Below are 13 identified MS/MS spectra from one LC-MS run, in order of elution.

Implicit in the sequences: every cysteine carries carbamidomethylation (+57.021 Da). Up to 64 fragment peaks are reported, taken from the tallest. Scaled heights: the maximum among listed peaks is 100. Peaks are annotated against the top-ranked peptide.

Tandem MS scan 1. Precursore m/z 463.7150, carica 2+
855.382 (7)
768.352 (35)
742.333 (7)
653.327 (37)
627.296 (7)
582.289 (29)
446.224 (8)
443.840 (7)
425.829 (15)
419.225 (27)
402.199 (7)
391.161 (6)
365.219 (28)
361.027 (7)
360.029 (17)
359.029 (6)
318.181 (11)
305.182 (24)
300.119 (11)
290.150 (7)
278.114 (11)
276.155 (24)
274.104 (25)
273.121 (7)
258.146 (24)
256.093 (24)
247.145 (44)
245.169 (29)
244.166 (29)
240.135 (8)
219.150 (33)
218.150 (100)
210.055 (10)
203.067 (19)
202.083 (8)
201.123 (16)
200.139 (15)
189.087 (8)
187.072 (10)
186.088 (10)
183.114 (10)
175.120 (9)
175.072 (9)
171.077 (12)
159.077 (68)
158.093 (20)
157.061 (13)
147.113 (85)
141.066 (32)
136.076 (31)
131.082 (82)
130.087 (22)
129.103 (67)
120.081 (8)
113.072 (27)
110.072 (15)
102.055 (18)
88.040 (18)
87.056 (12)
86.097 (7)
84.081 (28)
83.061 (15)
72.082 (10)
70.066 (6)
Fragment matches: 147.113 is y_1 +K; 218.150 is y_2 +A; 305.182 is y_3 +S; 419.225 is y_4 +N; 582.289 is y_5 +Y; 653.327 is y_6 +A; 768.352 is y_7 +D; 855.382 is y_8 +S; 159.077 is b_2 +AS; 274.104 is b_3 +D; 129.103 is y_1-H2O; 130.087 is y_1-NH3; 200.139 is y_2-H2O; 201.123 is y_2-NH3; 402.199 is y_4-NH3; 141.066 is b_2-H2O; 256.093 is b_3-H2O; 131.082 is a_2; 175.072 is internal-SD-CO; 187.072 is internal-DA; 202.083 is internal-NS; 203.067 is internal-SD; 273.121 is internal-NSA; 278.114 is internal-YN; 84.081 is imm(K-NH3); 87.056 is imm(N); 88.040 is imm(D); 136.076 is imm(Y)
Candidate sequences: {"ASDAYNSAK": "99%"}
Bonds covered: 8 of 8
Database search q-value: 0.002

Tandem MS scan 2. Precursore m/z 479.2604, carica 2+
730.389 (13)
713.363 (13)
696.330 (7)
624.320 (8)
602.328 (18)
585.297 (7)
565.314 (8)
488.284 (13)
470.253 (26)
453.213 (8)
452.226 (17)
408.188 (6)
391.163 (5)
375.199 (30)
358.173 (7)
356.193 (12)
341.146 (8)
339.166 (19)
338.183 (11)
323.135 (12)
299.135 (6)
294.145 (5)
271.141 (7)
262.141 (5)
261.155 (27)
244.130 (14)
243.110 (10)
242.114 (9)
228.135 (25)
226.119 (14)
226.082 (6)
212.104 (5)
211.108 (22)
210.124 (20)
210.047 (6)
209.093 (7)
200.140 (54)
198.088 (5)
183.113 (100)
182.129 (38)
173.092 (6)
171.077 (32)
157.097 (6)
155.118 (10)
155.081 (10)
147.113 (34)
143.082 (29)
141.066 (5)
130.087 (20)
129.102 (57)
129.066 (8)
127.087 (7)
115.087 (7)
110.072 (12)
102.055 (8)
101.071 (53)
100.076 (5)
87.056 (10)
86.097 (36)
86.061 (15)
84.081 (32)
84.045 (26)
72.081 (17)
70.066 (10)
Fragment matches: 147.113 is y_1 +K; 261.155 is y_2 +N; 375.199 is y_3 +N; 488.284 is y_4 +L; 602.328 is y_5 +N; 730.389 is y_6 +Q; 228.135 is b_2 +QV; 356.193 is b_3 +Q; 129.102 is y_1-H2O; 130.087 is y_1-NH3; 244.130 is y_2-NH3; 358.173 is y_3-NH3; 585.297 is y_5-NH3; 713.363 is y_6-NH3; 210.124 is b_2-H2O; 211.108 is b_2-NH3; 338.183 is b_3-H2O; 339.166 is b_3-NH3; 452.226 is b_4-H2O; 453.213 is b_4-NH3; 565.314 is b_5-H2O; 101.071 is a_1; 200.140 is a_2; 470.253 is p-H2O^2; 243.110 is internal-QN; 72.081 is imm(V); 84.045 is imm(Q-NH3); 84.081 is imm(K-NH3); 86.097 is imm(L/I); 87.056 is imm(N)
Candidate sequences: {"QVQNLNNK": "99%"}
Bonds covered: 6 of 7
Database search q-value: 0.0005

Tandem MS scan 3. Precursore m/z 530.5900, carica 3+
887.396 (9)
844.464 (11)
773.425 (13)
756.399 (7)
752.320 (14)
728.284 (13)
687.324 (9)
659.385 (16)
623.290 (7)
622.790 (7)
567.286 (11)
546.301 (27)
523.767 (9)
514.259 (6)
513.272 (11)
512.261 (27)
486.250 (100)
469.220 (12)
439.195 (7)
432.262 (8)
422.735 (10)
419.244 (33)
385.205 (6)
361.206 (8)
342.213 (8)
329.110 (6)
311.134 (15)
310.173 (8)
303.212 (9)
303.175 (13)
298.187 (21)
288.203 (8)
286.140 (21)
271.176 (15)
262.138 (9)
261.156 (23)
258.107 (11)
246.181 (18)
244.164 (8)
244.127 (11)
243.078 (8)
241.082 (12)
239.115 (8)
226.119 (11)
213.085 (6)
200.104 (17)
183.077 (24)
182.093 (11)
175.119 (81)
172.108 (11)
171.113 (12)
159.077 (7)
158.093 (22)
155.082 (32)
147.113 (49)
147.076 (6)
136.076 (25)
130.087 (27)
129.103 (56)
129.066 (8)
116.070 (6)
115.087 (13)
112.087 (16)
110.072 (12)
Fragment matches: 147.113 is y_1 +K; 303.212 is y_2 +R; 432.262 is y_3 +E; 546.301 is y_4 +N; 659.385 is y_5 +L; 773.425 is y_6 +N; 844.464 is y_7 +A; 422.735 is y_7^2; 523.767 is y_9^2 +SD; 567.286 is y_10^2 +S; 200.104 is b_2 +QA; 129.103 is y_1-H2O; 130.087 is y_1-NH3; 756.399 is y_6-NH3; 622.790 is y_11-H2O^2; 623.290 is y_11-NH3^2; 687.324 is y_12-NH3^2; 182.093 is b_2-H2O; 183.077 is b_2-NH3; 311.134 is b_3-NH3; 439.195 is b_4-H2O; 728.284 is b_7-H2O; 172.108 is a_2; 112.087 is imm(R-NH3)
Candidate sequences: {"QAQESSDANLNERK": "99%"}
Bonds covered: 10 of 13
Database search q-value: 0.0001

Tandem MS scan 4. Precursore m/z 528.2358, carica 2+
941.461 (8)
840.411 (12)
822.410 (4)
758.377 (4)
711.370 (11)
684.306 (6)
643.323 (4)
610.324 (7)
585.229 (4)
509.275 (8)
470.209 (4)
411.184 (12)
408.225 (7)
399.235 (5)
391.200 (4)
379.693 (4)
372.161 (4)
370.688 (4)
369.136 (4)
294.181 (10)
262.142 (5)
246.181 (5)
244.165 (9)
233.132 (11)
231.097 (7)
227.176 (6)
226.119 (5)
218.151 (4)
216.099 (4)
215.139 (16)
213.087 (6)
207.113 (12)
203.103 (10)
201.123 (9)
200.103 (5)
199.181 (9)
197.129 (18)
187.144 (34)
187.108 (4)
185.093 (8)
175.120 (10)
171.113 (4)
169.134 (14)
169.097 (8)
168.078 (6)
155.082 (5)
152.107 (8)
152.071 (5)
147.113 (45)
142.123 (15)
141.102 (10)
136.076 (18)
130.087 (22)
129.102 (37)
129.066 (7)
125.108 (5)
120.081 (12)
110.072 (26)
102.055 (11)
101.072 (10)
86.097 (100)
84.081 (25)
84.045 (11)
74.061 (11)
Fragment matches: 147.113 is y_1 +K; 470.209 is y_3 +CY; 585.229 is y_4 +D; 684.306 is y_5 +V; 411.184 is y_6^2 +H; 372.161 is b_3 +SFH; 129.102 is y_1-H2O; 130.087 is y_1-NH3; 207.113 is a_2; 84.081 is imm(K-NH3); 110.072 is imm(H); 120.081 is imm(F); 136.076 is imm(Y)
Candidate sequences: {"SFHVDCYK": "99%"}
Bonds covered: 5 of 7
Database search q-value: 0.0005
Likely co-fragmented peptide: LTETTTNFK, charge 2, m/z 527.78; its peaks: 215.139 is b_2; 294.181 is y_2; 408.225 is y_3; 509.275 is y_4; 610.324 is y_5; 711.370 is y_6; 840.411 is y_7; 941.461 is y_8

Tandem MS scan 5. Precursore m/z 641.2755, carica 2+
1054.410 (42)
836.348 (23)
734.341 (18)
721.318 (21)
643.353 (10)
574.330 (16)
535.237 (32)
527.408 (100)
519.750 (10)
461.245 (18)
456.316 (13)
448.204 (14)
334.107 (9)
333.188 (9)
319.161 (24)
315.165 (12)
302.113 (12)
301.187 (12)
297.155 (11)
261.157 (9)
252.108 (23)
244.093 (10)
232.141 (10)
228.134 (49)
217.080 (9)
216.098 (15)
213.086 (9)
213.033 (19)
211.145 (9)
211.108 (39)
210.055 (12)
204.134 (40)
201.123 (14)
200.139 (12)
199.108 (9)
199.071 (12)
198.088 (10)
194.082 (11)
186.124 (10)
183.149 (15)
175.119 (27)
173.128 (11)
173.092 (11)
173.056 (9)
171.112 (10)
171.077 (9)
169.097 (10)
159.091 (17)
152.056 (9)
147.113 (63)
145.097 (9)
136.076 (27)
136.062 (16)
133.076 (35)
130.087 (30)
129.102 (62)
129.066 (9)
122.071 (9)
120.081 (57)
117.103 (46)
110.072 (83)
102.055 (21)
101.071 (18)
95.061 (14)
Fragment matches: 147.113 is y_1 +K; 204.134 is y_2 +G; 319.161 is y_3 +D; 448.204 is y_4 +E; 535.237 is y_5 +S; 721.318 is y_6 +W; 836.348 is y_7 +D; 1054.410 is y_9 +SM; 228.134 is b_2 +VQ; 315.165 is b_3 +S; 129.102 is y_1-H2O; 130.087 is y_1-NH3; 186.124 is y_2-H2O; 211.108 is b_2-NH3; 297.155 is b_3-H2O; 200.139 is a_2; 334.107 is internal-SMD; 101.071 is imm(Q); 102.055 is imm(E); 159.091 is imm(W)
Candidate sequences: {"VQSMDWSEDGK": "99%"}
Bonds covered: 9 of 10
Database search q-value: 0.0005

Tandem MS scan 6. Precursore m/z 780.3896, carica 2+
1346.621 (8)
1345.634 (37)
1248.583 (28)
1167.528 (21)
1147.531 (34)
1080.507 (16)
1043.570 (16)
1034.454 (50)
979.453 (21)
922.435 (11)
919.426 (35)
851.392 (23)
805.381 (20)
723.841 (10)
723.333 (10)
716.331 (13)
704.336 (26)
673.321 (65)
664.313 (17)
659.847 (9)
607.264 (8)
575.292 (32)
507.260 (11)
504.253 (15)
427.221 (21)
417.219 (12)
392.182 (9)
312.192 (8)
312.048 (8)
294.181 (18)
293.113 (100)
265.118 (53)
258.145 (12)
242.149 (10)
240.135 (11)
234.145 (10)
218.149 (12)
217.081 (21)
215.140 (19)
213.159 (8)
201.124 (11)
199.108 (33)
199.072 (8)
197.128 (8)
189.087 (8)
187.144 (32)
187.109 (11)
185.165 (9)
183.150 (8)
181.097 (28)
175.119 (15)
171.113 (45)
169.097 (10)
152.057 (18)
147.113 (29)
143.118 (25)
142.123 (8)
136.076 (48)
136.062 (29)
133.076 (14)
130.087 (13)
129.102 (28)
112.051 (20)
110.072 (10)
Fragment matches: 175.119 is y_1 +R; 417.219 is y_4 +GAN; 504.253 is y_5 +S; 575.292 is y_6 +A; 704.336 is y_7 +E; 805.381 is y_8 +T; 919.426 is y_9 +N; 1034.454 is y_10 +D; 1147.531 is y_11 +L; 1248.583 is y_12 +T; 1345.634 is y_13 +P; 673.321 is y_13^2; 723.841 is y_14^2 +T; 215.140 is b_2 +IT; 312.192 is b_3 +P; 664.313 is y_13-H2O^2; 197.128 is b_2-H2O; 294.181 is b_3-H2O; 187.144 is a_2; 427.221 is internal-PTLD
Candidate sequences: {"ITPTLDNTEASGANR": "99%"}
Bonds covered: 12 of 14
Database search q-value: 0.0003
Likely co-fragmented peptide: YEVSTGAGASECISK, charge 2, m/z 779.86; its peaks: 147.113 is y_1; 234.145 is y_2; 293.113 is b_2; 392.182 is b_3; 507.260 is y_4; 723.333 is y_6; 851.392 is y_8; 922.435 is y_9; 979.453 is y_10; 1080.507 is y_11; 1167.528 is y_12

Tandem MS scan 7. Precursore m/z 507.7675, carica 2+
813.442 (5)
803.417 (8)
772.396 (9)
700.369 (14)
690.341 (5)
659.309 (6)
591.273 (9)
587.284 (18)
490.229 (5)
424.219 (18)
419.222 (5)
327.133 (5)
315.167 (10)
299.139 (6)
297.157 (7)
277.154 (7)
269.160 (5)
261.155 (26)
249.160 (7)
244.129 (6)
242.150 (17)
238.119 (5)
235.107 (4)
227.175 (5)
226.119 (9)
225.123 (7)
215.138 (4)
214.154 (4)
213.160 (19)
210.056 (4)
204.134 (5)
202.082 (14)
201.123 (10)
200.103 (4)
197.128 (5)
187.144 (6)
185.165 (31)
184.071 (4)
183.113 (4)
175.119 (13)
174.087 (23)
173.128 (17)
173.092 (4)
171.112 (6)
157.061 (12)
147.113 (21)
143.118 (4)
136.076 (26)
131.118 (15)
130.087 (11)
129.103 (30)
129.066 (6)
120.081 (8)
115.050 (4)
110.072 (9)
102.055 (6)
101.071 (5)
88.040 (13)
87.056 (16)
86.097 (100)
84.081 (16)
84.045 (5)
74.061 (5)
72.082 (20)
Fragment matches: 147.113 is y_1 +K; 261.155 is y_2 +N; 424.219 is y_3 +Y; 587.284 is y_4 +Y; 700.369 is y_5 +L; 813.442 is y_6 +L; 202.082 is b_2 +NS; 315.167 is b_3 +L; 129.103 is y_1-H2O; 130.087 is y_1-NH3; 244.129 is y_2-NH3; 184.071 is b_2-H2O; 297.157 is b_3-H2O; 87.056 is a_1; 174.087 is a_2; 173.128 is internal-SL-CO; 183.113 is internal-SL-H2O; 201.123 is internal-SL; 227.175 is internal-LL; 249.160 is internal-LY-CO; 277.154 is internal-LY; 299.139 is internal-YY-CO; 327.133 is internal-YY; 84.081 is imm(K-NH3); 86.097 is imm(L/I); 136.076 is imm(Y)
Candidate sequences: {"NSLLYYNK": "99%"}
Bonds covered: 6 of 7
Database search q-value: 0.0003

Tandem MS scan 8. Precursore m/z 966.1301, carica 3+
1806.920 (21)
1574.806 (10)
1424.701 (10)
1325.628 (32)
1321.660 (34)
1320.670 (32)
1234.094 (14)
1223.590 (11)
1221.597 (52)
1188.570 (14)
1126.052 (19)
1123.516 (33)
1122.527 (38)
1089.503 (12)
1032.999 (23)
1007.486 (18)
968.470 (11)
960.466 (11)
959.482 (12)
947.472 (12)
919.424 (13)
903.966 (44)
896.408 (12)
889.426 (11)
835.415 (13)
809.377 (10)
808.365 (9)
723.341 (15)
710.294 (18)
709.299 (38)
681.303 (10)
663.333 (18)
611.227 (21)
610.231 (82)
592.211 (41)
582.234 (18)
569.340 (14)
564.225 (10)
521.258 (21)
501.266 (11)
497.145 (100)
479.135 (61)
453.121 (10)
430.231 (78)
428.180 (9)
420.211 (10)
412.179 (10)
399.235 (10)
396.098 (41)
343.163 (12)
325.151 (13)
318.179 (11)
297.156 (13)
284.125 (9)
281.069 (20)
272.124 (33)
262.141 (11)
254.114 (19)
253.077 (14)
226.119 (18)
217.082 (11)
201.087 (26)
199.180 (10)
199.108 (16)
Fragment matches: 262.141 is y_2 +DK; 430.231 is y_4 +PA; 501.266 is y_5 +A; 889.426 is y_9; 960.466 is y_10 +A; 1089.503 is y_11 +E; 1188.570 is y_12 +V; 1325.628 is y_13 +H; 663.333 is y_13^2; 1424.701 is y_14 +V; 1806.920 is y_18; 903.966 is y_18^2; 968.470 is y_19^2 +E; 1032.999 is y_20^2 +E; 1126.052 is y_22^2 +SV; 201.087 is b_2 +EA; 272.124 is b_3 +A; 343.163 is b_4 +A; 1234.094 is b_25^2; 959.482 is y_19-H2O^2; 254.114 is b_3-H2O; 325.151 is b_4-H2O; 412.179 is b_5-H2O; 284.125 is internal-PAD
Candidate sequences: {"EAAASSESVEEPITAVHVEATESAAPADK": "99%"}
Bonds covered: 16 of 28
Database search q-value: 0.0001

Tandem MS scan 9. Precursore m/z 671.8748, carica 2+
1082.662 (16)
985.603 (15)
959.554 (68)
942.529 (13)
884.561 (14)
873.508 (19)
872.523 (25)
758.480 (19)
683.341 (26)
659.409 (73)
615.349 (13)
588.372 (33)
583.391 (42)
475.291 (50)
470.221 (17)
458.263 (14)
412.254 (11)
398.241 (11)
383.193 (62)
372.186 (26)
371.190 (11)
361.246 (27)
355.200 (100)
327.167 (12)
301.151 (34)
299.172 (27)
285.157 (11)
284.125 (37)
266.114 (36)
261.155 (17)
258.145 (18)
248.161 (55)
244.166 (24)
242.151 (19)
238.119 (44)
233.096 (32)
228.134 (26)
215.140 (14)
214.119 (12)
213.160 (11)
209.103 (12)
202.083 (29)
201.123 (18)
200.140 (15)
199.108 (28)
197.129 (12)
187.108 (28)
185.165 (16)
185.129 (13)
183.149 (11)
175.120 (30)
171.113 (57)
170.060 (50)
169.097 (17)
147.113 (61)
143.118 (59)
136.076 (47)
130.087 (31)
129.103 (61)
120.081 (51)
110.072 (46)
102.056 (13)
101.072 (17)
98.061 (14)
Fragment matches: 147.113 is y_1 +K; 261.155 is y_2 +N; 171.113 is b_2 +LG; 242.151 is b_3 +A; 371.190 is b_4 +E; 129.103 is y_1-H2O; 130.087 is y_1-NH3; 143.118 is a_2; 102.056 is imm(E)
Candidate sequences: {"LGAEVVIWDVNK": "90%"}
Bonds covered: 5 of 11
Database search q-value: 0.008

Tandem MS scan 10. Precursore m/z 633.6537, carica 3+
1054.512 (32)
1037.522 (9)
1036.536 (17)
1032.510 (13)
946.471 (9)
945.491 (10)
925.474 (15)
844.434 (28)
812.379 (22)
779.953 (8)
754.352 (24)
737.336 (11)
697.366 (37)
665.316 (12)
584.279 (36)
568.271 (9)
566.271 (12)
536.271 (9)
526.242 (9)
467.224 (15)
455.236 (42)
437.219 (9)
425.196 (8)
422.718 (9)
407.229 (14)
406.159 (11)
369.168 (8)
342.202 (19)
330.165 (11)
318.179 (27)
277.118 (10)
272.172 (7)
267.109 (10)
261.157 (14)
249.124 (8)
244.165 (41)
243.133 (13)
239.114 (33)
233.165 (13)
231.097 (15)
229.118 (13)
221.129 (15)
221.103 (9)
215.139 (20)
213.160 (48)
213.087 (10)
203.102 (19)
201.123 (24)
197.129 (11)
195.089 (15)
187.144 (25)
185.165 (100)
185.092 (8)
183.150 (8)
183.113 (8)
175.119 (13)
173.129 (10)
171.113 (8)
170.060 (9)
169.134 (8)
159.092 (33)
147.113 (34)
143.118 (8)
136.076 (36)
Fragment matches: 147.113 is y_1 +K; 261.157 is y_2 +N; 318.179 is y_3 +G; 455.236 is y_4 +H; 584.279 is y_5 +E; 697.366 is y_6 +L; 844.434 is y_7 +F; 422.718 is y_7^2; 945.491 is y_8 +T; 1032.510 is y_9 +S; 425.196 is b_3 +WTH; 526.242 is b_4 +T; 754.352 is b_6 +ID; 566.271 is y_5-H2O; 1037.522 is b_9-H2O; 330.165 is internal-TID; 467.224 is internal-HTID; 159.092 is imm(W)
Candidate sequences: {"WTHTIDLSTFLEHGNK": "99%"}
Bonds covered: 12 of 15
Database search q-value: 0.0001
Likely co-fragmented peptide: LVELFEEYPK, charge 2, m/z 633.84; its peaks: 213.160 is b_2; 244.165 is y_2; 342.202 is b_3; 407.229 is y_3; 536.271 is y_4; 665.316 is y_5; 925.474 is y_7; 1054.512 is y_8

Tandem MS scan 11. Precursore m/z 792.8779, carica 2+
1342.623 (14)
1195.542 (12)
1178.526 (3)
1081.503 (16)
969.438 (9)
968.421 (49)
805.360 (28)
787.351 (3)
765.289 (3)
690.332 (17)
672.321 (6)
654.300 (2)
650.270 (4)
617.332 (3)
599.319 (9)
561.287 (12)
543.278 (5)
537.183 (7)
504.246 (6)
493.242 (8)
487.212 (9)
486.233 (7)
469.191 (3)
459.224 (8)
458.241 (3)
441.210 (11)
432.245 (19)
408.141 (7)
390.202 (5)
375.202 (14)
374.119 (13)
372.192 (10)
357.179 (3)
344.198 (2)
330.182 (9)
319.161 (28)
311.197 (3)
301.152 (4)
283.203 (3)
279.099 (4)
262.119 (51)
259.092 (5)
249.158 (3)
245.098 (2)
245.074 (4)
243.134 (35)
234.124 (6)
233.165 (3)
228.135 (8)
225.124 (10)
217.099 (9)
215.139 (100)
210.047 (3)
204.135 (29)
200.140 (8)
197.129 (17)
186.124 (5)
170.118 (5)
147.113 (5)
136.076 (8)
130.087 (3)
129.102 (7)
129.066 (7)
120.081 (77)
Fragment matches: 147.113 is y_1 +K; 204.135 is y_2 +G; 319.161 is y_3 +D; 432.245 is y_4 +L; 561.287 is y_5 +E; 690.332 is y_6 +E; 805.360 is y_7 +D; 968.421 is y_8 +Y; 1081.503 is y_9 +L; 1195.542 is y_10 +N; 1342.623 is y_11 +F; 243.134 is b_2 +EI; 390.202 is b_3 +F; 504.246 is b_4 +N; 617.332 is b_5 +L; 129.102 is y_1-H2O; 130.087 is y_1-NH3; 186.124 is y_2-H2O; 301.152 is y_3-H2O; 543.278 is y_5-H2O; 672.321 is y_6-H2O; 787.351 is y_7-H2O; 1178.526 is y_10-NH3; 225.124 is b_2-H2O; 372.192 is b_3-H2O; 486.233 is b_4-H2O; 599.319 is b_5-H2O; 215.139 is a_2; 200.140 is internal-NL-CO; 228.135 is internal-NL; 234.124 is internal-FN-CO; 259.092 is internal-EE; 262.119 is internal-FN; 279.099 is internal-YD; 374.119 is internal-DEE; 375.202 is internal-IFN; 408.141 is internal-YDE; 537.183 is internal-YDEE; 120.081 is imm(F); 136.076 is imm(Y)
Candidate sequences: {"EIFNLYDEELDGK": "99%"}
Bonds covered: 11 of 12
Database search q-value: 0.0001

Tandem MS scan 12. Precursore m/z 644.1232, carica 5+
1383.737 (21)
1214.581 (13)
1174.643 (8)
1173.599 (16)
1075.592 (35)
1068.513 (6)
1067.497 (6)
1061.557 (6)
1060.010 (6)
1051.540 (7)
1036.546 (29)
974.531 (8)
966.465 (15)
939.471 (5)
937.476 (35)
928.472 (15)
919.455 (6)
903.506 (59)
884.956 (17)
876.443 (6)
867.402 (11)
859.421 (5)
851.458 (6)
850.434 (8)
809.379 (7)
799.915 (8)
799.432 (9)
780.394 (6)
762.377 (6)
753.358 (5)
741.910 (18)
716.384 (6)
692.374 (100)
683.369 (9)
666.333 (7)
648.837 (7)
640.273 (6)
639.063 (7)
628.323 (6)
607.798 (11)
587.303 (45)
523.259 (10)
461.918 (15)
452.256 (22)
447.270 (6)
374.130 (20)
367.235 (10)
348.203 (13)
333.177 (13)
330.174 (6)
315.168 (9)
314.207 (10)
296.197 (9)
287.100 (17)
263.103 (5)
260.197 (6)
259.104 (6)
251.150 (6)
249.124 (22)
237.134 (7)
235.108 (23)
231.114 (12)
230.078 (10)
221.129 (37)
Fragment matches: 333.177 is y_3 +EGK; 850.434 is y_7; 937.476 is y_8 +S; 1036.546 is y_9 +V; 1173.599 is y_10 +H; 587.303 is y_10^2; 1383.737 is y_12 +PL; 692.374 is y_12^2; 461.918 is y_12^3; 741.910 is y_13^2 +V; 799.432 is y_14^2 +D; 884.956 is y_16^2 +GN; 928.472 is y_17^2 +S; 249.124 is b_2 +FT; 1214.581 is b_11; 607.798 is b_11^2; 753.358 is b_14^2 +FSG; 315.168 is y_3-H2O; 919.455 is y_8-H2O; 683.369 is y_12-H2O^2; 876.443 is y_16-NH3^2; 231.114 is b_2-H2O; 221.129 is a_2; 230.078 is internal-ND; 235.108 is internal-FS; 237.134 is internal-HV; 251.150 is internal-LH; 259.104 is internal-SGN; 263.103 is internal-DF; 287.100 is internal-GND; 348.203 is internal-PLH; 374.130 is internal-SGND; 447.270 is internal-VPLH
Candidate sequences: {"FTVNLHTNTADFSGNDVPLHVSVRFDEGK": "90%"}
Bonds covered: 13 of 28
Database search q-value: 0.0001

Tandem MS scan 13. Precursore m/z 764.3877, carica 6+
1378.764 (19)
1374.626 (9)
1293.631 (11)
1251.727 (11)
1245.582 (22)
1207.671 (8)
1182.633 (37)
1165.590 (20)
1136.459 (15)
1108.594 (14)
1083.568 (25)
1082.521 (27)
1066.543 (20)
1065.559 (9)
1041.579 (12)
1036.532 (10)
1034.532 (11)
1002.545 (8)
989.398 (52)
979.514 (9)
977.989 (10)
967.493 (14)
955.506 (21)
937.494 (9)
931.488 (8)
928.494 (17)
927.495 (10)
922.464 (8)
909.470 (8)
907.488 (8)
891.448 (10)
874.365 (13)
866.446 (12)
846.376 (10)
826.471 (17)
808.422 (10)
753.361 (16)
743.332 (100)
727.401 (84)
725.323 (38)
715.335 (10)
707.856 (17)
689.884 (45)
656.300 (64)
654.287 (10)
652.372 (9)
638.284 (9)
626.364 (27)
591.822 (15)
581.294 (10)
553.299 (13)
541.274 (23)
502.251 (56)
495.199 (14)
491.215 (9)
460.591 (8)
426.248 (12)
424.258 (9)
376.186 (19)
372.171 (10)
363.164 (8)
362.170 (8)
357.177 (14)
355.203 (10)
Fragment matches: 502.251 is y_4; 727.401 is y_6 +PK; 826.471 is y_7 +V; 955.506 is y_8 +E; 1083.568 is y_9 +Q; 1182.633 is y_10 +V; 591.822 is y_10^2; 1378.764 is y_12 +PV; 689.884 is y_12^2; 355.203 is b_3 +RPT; 426.248 is b_4 +A; 541.274 is b_5 +D; 656.300 is b_6 +D; 743.332 is b_7 +S; 372.171 is b_7^2; 874.365 is b_8 +M; 989.398 is b_9 +D; 495.199 is b_9^2; 1136.459 is b_10 +F; 937.494 is y_8-H2O; 1065.559 is y_9-H2O; 1066.543 is y_9-NH3; 1165.590 is y_10-NH3; 638.284 is b_6-H2O; 725.323 is b_7-H2O; 363.164 is b_7-H2O^2; 715.335 is a_7; 846.376 is a_8; 357.177 is internal-EQV; 362.170 is internal-DFV; 376.186 is internal-DFL; 424.258 is internal-QPVV; 491.215 is internal-DFLD; 553.299 is internal-PEQVV; 581.294 is internal-PEKPE
Candidate sequences: {"RPTADDSMDFLDFVTAKPEKPEQVVEEQPVVQEVPKPEEK": "90%"}
Bonds covered: 15 of 39
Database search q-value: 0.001

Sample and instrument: Species listed for the study: Caenorhabditis elegans and Homo sapiens. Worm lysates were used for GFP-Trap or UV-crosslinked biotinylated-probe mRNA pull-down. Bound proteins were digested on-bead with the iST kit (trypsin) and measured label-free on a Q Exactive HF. The digest was prepared with trypsin. Spectra were acquired by HCD fragmentation; the instrument was Q Exactive HF.